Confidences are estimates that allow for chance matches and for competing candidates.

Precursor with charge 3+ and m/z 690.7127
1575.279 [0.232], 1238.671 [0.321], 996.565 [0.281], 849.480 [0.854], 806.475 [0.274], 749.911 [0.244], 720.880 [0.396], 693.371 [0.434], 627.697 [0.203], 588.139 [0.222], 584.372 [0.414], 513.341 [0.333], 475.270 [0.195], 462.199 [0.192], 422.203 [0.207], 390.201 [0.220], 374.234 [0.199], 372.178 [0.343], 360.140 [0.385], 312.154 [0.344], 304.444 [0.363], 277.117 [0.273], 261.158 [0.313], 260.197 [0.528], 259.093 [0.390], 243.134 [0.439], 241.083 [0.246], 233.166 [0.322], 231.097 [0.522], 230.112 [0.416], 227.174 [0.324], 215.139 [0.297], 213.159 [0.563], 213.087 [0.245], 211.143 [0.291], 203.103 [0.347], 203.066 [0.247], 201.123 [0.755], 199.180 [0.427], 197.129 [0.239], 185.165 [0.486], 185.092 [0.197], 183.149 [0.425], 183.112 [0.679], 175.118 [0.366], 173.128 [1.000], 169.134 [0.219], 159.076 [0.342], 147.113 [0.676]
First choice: VTEELLFELFHQAGPVIK
How sure: near certain, 99%
Modifications: none
Elemental formula: C98H152N22O27
Calculated monoisotopic mass: 2069.1197 Da
Mass error: -1.7 ppm
Explained intensity: 44%
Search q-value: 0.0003
Protein match: RNA-binding protein 7 (RBM7, Q9Y580)
Location: 21-38
Measured neutral mass: 2069.116 Da
Labelled peaks:
1575.279 [0.232] (?), 1238.671 [0.321] (y(11)), 996.565 [0.281] (y(9)), 849.480 [0.854] (y(8)), 806.475 [0.274] (y(14)++), 749.911 [0.244] (y(13)++), 720.880 [0.396] (?), 693.371 [0.434] (y(12)++), 627.697 [0.203] (?), 588.139 [0.222] (?), 584.372 [0.414] (y(6)), 513.341 [0.333] (y(5)), 475.270 [0.195] (?), 462.199 [0.192] (?), 422.203 [0.207] (?), 390.201 [0.220] (LFE internal), 374.234 [0.199] (?), 372.178 [0.343] (EEL internal), 360.140 [0.385] (TEE internal), 312.154 [0.344] (b(3)-H2O), 304.444 [0.363] (?), 277.117 [0.273] (?), 261.158 [0.313] (?), 260.197 [0.528] (y(2)), 259.093 [0.390] (?), 243.134 [0.439] (?), 241.083 [0.246] (?), 233.166 [0.322] (?), 231.097 [0.522] (?), 230.112 [0.416] (?), 227.174 [0.324] (?), 215.139 [0.297] (?), 213.159 [0.563] (?), 213.087 [0.245] (?), 211.143 [0.291] (?), 203.103 [0.347] (?), 203.066 [0.247] (?), 201.123 [0.755] (b(2)), 199.180 [0.427] (?), 197.129 [0.239] (?), 185.165 [0.486] (?), 185.092 [0.197] (?), 183.149 [0.425] (?), 183.112 [0.679] (b(2)-H2O), 175.118 [0.366] (?), 173.128 [1.000] (a(2)), 169.134 [0.219] (?), 159.076 [0.342] (?), 147.113 [0.676] (y(1))

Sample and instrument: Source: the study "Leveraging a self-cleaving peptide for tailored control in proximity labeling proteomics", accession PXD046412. Organism(s): Homo sapiens. The proteins underwent trypsin digestion. Spectra were acquired on Q Exactive HF. Multiply charged fragments may be listed at their singly charged m/z, since the data were charge-deconvoluted.